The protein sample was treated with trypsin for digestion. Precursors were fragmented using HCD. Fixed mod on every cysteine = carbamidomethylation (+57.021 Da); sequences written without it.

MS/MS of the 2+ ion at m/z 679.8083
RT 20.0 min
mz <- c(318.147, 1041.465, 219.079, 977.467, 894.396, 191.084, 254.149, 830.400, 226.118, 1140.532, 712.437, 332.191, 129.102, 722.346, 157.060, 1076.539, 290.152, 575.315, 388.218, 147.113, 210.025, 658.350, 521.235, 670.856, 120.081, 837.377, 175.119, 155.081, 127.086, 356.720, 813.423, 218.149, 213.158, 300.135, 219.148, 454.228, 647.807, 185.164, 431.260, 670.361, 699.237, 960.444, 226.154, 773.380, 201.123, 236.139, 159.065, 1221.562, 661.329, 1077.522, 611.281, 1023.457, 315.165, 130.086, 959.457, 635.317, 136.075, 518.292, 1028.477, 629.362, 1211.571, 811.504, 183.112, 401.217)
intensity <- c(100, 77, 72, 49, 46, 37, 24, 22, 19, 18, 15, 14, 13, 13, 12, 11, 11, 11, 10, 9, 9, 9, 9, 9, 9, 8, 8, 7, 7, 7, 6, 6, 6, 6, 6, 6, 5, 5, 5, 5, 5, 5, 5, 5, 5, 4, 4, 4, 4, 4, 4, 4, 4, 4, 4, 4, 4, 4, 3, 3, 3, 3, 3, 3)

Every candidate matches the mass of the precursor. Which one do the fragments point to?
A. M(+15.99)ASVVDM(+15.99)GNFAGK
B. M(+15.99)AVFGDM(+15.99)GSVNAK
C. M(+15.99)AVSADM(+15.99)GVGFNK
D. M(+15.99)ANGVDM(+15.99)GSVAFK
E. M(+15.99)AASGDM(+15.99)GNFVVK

B, sequence M(+15.99)AVFGDM(+15.99)GSVNAK. How many b and y ions does each candidate match? 4 for A, 15 for B, 7 for C, 4 for D and 5 for E.

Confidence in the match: 99%
Labelled peaks:
Imm-F	120.081
y1-H2O	129.102
y1-NH3	130.086
y1	147.113
b2-CH4SO	155.081
a2	191.084
y2-NH3	201.123
y2	218.149
b2	219.079
b3-CH4SO	254.149
a3	290.152
b3-H2O	300.135
y3-NH3	315.165
b3	318.147
y3	332.191
b4-CH4SO	401.217
y4	431.260
y5	518.292
y10++	521.235
y6	575.315
precursor-CH4SO++	647.807
y7-CH4SO	658.350
y7	722.346
y8-CH4SO	773.380
y9-CH4SO	830.400
y8	837.377
y9	894.396
y10-CH4SO	977.467
y10-H2O	1023.457
y10	1041.465
y11-CH4SO	1076.539
y11	1140.532
y12	1211.571